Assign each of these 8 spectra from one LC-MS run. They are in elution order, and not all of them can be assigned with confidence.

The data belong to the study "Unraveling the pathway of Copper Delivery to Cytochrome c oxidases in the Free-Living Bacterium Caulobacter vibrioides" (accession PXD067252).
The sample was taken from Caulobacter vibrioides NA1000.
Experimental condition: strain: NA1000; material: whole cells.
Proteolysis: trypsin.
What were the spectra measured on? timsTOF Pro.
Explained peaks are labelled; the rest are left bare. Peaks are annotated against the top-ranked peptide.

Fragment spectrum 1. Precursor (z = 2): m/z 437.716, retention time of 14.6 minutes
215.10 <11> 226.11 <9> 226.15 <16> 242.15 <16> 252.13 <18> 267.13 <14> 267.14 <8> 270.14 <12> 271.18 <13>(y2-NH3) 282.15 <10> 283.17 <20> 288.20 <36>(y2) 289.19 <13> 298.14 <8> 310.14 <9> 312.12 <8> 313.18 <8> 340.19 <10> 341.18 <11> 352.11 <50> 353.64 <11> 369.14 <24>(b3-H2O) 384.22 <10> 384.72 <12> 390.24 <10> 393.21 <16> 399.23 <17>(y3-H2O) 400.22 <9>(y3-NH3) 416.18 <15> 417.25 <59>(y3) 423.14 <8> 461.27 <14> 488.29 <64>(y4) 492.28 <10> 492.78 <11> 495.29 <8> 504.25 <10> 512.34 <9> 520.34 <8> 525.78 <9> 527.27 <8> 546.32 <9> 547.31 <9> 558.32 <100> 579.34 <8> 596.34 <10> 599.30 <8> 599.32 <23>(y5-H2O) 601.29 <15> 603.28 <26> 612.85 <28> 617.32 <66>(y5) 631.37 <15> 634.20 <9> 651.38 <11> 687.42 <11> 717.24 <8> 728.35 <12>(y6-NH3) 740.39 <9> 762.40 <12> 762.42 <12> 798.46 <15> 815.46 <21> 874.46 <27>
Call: EQEAELR (fairly high, 85%)
Modifications: none
Calculated monoisotopic mass: 873.4192 Da
Source protein: histidine kinase (CCNA_01352, A0A0H3C728)
Location: 275-281
Organism: Caulobacter vibrioides
Residues whose order the peaks leave open: E1-Q2, L6-R7

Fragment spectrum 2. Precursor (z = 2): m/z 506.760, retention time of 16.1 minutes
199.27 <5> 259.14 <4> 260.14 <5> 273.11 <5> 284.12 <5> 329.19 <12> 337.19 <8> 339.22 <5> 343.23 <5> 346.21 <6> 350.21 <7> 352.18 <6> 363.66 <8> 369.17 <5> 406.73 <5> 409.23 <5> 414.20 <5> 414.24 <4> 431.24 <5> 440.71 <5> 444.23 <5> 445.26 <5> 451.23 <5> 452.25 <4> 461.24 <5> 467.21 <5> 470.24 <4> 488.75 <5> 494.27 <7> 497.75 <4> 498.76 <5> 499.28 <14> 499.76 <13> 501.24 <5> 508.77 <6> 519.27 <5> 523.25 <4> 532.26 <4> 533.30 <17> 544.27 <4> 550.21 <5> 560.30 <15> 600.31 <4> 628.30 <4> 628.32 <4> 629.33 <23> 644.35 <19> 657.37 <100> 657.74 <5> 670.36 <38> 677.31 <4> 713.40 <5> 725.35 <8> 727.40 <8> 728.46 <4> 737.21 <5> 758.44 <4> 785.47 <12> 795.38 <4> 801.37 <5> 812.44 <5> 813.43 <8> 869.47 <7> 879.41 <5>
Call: no confident match

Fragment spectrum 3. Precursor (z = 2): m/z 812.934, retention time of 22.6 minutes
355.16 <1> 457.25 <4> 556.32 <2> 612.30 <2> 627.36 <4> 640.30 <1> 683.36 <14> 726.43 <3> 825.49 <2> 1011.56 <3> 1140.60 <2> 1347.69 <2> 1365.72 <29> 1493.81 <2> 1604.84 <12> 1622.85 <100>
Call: no confident match
Some peaks fit a peptide that may have been co-isolated: EKPQEGEVVAVGPGAR (2+), giving 457.25 (y5) | 556.32 (y6) | 612.30 (b5) | 627.36 (y7) | 726.43 (y8) | 825.49 (y9) | 1011.56 (y11) | 1140.60 (y12) | 1365.72 (y14) | 1493.81 (y15)

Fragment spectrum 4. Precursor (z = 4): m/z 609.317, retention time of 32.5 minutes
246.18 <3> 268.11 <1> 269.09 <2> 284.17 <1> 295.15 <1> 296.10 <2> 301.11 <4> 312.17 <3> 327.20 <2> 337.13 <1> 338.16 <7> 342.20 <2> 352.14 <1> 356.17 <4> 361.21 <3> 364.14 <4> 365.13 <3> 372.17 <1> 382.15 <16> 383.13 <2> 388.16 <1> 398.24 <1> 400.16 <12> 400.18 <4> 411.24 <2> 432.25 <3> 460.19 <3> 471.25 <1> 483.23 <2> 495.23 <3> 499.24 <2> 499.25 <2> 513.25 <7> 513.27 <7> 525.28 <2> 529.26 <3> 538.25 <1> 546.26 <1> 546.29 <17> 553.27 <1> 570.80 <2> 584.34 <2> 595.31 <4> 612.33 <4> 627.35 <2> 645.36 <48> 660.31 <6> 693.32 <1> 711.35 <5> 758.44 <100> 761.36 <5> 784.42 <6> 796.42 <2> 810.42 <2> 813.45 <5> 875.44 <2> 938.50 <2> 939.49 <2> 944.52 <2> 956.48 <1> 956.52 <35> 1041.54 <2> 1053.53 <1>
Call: unassigned

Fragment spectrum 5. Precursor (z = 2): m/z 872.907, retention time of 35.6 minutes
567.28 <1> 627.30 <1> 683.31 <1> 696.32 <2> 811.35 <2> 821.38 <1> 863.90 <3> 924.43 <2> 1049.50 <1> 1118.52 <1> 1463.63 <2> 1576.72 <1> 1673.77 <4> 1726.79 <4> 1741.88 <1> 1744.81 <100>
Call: none found

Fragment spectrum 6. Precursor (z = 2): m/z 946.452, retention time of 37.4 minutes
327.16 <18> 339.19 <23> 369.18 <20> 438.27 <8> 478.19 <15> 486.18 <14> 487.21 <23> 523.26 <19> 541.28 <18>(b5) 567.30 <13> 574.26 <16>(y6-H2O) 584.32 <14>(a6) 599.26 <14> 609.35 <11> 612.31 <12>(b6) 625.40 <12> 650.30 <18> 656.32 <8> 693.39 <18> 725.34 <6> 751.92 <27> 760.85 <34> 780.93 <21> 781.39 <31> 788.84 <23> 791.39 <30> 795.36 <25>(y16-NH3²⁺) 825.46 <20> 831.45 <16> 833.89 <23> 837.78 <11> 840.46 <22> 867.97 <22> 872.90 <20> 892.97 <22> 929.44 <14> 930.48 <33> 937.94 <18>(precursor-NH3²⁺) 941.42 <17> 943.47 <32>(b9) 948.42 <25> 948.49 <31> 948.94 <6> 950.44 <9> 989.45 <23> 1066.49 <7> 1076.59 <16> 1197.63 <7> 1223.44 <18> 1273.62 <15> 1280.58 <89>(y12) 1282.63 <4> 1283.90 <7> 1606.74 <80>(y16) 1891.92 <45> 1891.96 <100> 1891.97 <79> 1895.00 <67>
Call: VWSPAAPYAEDLSDASGR (low, 60%)

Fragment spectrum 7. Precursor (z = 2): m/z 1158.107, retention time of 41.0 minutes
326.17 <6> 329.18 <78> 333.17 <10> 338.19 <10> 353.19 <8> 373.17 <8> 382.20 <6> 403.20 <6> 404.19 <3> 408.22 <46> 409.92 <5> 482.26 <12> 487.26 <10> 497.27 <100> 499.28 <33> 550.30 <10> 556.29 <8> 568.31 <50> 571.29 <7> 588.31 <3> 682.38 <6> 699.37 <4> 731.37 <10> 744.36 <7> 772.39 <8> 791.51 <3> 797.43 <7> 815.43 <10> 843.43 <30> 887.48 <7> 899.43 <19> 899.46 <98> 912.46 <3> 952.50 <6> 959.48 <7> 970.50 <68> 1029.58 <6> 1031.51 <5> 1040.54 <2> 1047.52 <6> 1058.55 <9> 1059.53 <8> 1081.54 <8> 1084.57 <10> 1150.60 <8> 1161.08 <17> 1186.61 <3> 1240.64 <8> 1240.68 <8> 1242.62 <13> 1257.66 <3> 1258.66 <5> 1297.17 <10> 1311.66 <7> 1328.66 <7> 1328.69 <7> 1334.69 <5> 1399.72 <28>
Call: not identified

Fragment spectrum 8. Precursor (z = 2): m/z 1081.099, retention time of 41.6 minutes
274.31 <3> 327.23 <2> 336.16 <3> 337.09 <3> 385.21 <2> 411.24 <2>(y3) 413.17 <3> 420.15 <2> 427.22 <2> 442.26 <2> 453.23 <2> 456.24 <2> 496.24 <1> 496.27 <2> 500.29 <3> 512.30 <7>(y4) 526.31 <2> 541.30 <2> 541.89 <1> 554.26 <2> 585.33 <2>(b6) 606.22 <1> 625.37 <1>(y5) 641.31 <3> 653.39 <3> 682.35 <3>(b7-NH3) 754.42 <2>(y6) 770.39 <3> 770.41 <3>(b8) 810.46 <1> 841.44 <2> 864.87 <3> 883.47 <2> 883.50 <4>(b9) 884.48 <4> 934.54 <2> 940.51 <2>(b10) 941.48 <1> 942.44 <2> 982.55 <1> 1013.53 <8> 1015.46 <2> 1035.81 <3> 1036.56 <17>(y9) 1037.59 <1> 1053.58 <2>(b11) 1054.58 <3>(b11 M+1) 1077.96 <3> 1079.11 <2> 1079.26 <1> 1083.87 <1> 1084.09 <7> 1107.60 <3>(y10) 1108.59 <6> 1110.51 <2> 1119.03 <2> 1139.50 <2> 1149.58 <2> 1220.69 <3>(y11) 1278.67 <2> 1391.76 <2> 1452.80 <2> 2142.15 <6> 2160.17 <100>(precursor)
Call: AEASLINALGLAPGQEITHVR selected as M+1 (fairly high, 90%)
Modifications: none
Calculated monoisotopic mass: 2159.1699 Da
Residues whose order the peaks leave open: A1-I6, N7-A8, P13-Q15, H19-R21